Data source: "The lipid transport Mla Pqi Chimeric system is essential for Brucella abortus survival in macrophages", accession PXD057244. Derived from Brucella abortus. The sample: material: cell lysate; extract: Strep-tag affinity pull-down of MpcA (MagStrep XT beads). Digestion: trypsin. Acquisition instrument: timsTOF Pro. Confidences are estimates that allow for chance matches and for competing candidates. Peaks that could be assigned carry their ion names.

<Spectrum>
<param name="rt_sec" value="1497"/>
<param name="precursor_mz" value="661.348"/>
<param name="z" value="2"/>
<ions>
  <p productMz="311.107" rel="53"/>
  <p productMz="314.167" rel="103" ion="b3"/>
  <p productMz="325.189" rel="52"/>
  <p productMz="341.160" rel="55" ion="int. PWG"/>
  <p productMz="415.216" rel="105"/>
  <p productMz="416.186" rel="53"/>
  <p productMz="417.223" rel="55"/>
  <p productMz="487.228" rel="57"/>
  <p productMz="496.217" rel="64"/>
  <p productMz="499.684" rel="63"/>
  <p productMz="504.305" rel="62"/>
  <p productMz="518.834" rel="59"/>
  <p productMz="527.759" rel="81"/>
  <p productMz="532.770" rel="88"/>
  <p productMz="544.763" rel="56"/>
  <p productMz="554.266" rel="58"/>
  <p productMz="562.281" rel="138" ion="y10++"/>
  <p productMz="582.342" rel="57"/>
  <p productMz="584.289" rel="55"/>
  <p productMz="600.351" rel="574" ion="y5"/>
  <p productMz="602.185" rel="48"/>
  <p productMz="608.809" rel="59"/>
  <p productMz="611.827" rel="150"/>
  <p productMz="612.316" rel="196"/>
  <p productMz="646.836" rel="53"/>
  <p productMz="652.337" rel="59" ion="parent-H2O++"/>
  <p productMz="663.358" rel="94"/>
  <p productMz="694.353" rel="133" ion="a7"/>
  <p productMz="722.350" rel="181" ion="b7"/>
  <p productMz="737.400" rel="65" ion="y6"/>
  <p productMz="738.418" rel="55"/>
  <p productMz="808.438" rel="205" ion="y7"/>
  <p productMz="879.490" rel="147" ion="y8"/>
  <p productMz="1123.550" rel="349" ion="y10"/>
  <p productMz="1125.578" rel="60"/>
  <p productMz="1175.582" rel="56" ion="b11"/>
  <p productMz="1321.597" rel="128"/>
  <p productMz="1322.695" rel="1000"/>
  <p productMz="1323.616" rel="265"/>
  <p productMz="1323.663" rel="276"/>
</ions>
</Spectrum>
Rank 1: VVDEAAHPWGIK [near certain]
Elemental formula: C61H92N16O17 | Theoretical neutral mass: 1320.6826 Da | Share of listed intensity explained: 38% | From protein: SPFH domain/Band 7 family protein (BruAb2_0075, Q57A08) | Position in protein: 145-156 | Order taken from the database: P8-I11